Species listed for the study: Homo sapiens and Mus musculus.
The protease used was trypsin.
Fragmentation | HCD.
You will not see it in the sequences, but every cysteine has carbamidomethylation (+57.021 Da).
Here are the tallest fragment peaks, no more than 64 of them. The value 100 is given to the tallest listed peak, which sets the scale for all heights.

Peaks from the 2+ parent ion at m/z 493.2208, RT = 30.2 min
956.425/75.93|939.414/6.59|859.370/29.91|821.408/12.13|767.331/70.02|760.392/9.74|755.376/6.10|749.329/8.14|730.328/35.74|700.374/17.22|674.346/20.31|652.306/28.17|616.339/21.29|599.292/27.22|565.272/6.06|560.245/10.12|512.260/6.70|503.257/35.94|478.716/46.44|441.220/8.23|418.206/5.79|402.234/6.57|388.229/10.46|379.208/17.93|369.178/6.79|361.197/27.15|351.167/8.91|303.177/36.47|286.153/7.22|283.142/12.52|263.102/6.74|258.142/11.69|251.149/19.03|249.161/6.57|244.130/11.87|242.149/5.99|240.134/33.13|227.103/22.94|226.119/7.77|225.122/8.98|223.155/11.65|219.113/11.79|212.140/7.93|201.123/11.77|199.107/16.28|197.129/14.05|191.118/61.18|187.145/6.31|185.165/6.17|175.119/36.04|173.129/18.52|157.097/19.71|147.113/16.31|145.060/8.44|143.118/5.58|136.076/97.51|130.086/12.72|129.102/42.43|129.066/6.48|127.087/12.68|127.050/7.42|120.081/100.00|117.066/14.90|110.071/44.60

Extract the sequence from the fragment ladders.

For precursor m/z 493.2208 and charge 2+: neutral mass 984.427 Da.

y series, reading in from the C-terminus, initial value water plus a proton (19.018):
y1 175.119: +156.101 = R
y2 303.177: +128.058 = Q
y3 418.206: +115.029 = D
y4 565.272: +147.066 = F
y5 652.306: +87.034 = S
y6 767.331: +115.025 = D
Between the last y ion and the whole peptide (MH+): 218.10 = tentatively A + F, order unknown

Combined: [218.10 Da]DSFDQR. These steps give only the mass of each gap.

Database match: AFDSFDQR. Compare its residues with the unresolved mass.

218.10: AF, 218.106 by calculation
The whole peptide comes to 984.430 Da, against 984.427 measured.

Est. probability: 0.99
Fragment annotation:
175.119	y1 +R
303.177	y2 +Q
418.206	y3 +D
565.272	y4 +F
283.142	y4²⁺
652.306	y5 +S
767.331	y6 +D
219.113	b2 +AF
286.153	y2-NH3
191.118	a2
120.081	immonium F